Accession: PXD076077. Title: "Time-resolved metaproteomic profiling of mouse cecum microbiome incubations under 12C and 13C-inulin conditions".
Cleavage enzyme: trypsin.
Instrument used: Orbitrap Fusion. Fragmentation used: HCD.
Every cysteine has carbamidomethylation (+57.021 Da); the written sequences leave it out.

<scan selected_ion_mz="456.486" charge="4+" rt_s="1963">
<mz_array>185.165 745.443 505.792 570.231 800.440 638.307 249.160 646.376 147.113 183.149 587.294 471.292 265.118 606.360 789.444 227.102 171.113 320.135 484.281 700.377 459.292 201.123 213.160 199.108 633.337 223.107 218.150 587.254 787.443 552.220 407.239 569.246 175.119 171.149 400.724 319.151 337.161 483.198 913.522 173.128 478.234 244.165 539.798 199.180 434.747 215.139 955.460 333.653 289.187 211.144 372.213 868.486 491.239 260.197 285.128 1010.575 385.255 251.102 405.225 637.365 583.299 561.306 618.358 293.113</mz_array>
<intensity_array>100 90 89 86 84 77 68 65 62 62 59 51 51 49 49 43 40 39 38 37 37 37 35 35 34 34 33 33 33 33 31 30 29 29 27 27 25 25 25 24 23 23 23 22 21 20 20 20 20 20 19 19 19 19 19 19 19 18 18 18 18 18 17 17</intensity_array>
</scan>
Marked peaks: 147.11 -> y1 +K | 218.15 -> y2 +A | 289.19 -> y3 +A | 459.29 -> y5 +GL | 606.36 -> y6 +F | 372.21 -> y7++ +H | 800.44 -> y8 +G | 400.72 -> y8++ | 913.52 -> y9 +L | 1010.58 -> y10 +P | 505.79 -> y10++ | 337.16 -> b3 +QAH | 587.25 -> b5 +YS | 201.12 -> y2-NH3 | 561.31 -> y11-H2O++ | 319.15 -> b3-H2O | 320.14 -> b3-NH3 | 483.20 -> b4-NH3 | 569.25 -> b5-H2O | 570.23 -> b5-NH3 | 285.13 -> b5-H2O++ | 333.65 -> b6-H2O++ | 405.23 -> int PLGH
Sequence: QAHYSPEPLGHFGLAAK, probability 0.99
Chemical formula: C84H123N23O23
Calculated monoisotopic mass: 1821.9162 Da
Explained intensity: 36%
Bond coverage: 11 of 16
Measured neutral mass: 1821.915 Da